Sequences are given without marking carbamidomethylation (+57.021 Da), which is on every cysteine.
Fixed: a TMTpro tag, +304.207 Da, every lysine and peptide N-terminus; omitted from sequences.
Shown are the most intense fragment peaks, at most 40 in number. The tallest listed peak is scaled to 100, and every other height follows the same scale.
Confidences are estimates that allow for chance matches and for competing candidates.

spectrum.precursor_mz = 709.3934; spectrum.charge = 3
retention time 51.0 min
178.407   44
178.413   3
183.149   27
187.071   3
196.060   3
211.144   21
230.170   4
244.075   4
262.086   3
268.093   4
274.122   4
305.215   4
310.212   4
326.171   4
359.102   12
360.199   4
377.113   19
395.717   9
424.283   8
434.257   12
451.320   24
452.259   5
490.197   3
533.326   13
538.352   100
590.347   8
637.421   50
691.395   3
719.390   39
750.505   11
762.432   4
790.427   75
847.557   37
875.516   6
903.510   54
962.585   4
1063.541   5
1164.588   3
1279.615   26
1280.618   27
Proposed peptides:
* EVGEAICTDPLVSK [99%]
Molecular formula: C80[13C]14H158N18[15N]4O30S | Calculated mass: 2125.1586 Da | Cleavages seen: 13 of 13 | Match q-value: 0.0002 | From protein: Succinate-semialdehyde dehydrogenase, mitochondrial (ALDH5A1, P51649) | Protein's organism: Homo sapiens | Residues whose order the peaks leave open: none
Explained peaks: internal PL-CO = 183.149; internal GE = 187.071; internal PL = 211.144; internal CT-H2O = 244.075; internal CT = 262.086; internal IC = 274.122; cleaved tag = 305.215; y3-H2O(2+) = 310.212; internal DPL = 326.171; internal CTD-H2O = 359.102; internal CTD = 377.113; y5(2+) = 424.283; b1 = 434.257; y1 = 451.320; internal ICTD = 490.197; b2 = 533.326; y2 = 538.352; b3 = 590.347; y3 = 637.421; a4 = 691.395; b4 = 719.390; y4 = 750.505; a5 = 762.432; b5 = 790.427; y5 = 847.557; a6 = 875.516; b6 = 903.510; y6 = 962.585; b7 = 1063.541; b8 = 1164.588; b9 = 1279.615; b9 M+1 = 1280.618

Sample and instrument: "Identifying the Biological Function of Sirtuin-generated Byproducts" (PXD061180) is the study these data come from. Organism(s): Homo sapiens. Proteolysis was carried out with trypsin. For these measurements the instrument was Orbitrap Fusion Lumos and fragmentation was done by HCD.